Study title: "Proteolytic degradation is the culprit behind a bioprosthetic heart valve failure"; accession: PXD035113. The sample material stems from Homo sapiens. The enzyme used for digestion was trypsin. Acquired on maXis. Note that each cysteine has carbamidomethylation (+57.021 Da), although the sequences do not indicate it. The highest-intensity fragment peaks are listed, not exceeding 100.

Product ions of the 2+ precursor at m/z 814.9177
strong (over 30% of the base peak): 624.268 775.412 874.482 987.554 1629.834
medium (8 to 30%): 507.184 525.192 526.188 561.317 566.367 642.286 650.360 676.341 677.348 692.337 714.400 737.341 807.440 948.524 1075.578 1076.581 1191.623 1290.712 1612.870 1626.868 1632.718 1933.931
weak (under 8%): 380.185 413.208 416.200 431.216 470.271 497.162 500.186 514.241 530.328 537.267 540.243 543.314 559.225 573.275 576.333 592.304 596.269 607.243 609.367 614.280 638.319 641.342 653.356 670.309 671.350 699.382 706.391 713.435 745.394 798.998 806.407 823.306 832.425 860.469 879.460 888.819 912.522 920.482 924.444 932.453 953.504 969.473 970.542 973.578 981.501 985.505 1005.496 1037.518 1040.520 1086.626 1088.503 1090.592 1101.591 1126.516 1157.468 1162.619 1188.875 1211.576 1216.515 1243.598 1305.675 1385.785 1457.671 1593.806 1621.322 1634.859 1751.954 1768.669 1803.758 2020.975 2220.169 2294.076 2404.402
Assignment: EPDSNVIVVDWLSR, 0.90
PTMs: none; Monoisotopic mass: 1627.8206 Da; Precursor error: +0.2 ppm; Bond coverage: 6 of 13; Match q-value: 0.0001; Protein's organism: Homo sapiens; Order taken from the database: E1-N5, W11-R14
Annotated peaks: y7+ at 874.482; y8+ at 987.554; b6-H2O+ at 624.268; y6+ at 775.412; b7-H2O+ at 737.341; b5-H2O+ at 525.192; y5+ at 676.341; b5-NH3+ at 526.188; y4+ at 561.317; y9+ at 1086.626; prec-NH3++ at 806.407; b9+ at 953.504; y8-NH3+ at 970.542; y4-H2O+ at 543.314
Further peaks fit a co-eluting peptide: DSHSLTTNIMEILR (2+, m/z 815.42): y4+ at 530.328; b5+ at 540.243; b9+ at 969.473; y9+ at 1090.592; y11+ at 1290.712